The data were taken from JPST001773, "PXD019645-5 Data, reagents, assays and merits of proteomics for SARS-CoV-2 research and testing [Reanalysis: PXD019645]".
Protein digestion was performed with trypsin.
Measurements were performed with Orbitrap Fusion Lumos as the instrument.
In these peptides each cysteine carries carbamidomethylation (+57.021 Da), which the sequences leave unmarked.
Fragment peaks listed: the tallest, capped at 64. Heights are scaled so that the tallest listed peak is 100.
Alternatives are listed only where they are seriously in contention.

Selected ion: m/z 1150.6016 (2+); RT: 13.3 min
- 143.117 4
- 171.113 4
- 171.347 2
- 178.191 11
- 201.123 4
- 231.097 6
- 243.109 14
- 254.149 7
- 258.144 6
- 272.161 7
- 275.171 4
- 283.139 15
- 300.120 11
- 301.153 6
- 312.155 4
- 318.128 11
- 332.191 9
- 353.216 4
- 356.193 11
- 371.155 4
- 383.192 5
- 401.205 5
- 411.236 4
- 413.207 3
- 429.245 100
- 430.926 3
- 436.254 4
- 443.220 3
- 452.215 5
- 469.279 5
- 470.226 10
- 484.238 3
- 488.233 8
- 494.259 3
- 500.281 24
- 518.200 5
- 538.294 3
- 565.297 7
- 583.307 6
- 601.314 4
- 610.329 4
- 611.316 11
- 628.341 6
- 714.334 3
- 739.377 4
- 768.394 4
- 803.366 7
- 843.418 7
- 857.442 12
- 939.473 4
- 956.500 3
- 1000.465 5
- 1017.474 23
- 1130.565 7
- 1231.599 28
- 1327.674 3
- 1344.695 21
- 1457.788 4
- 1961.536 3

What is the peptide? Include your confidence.
1. AVTESINQLITLCTQQAPGQK: 0.99

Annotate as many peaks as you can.
429.245 y4, 1231.599 y11, 500.281 y5, 1017.474 y9, 1344.695 y12, 283.139 PGQ internal, 243.109 NQ internal, 857.442 y8, 356.193 INQ internal, 318.128 TES internal, 300.120 TES-18 internal, 611.316 y6-17, 470.226 b5-18, 332.191 y3, 488.233 b5, 843.418 b8, 1130.565 y10, 254.149 b3-18, 272.161 b3, 583.307 b6-18, 258.144 y2-17, 628.341 y6, 231.097 TE internal, 401.205 b4, 383.192 b4-18, 518.200 CTQQ internal, 469.279 INQL internal, 1000.465 y9-17, 143.117 a2, 939.473 b9-17, 1457.788 y13, 275.171 y2, 739.377 y7-17, 171.113 b2, 601.314 b6, 201.123 VT internal, 411.236 y4-18, 956.500 b9, 1327.674 y12-17, 443.220 SINQ internal

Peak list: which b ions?
b2, b3, b4, b5, b6, b8 and b9.

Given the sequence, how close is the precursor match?
From the calculated m/z, 1150.5994, an error of +1.9 ppm follows.

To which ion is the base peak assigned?
The ion y4 gives the peak at m/z 429.245; it corresponds to the last 4 residues (PGQK), charge 1+.

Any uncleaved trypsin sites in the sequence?
Missed sites: 0.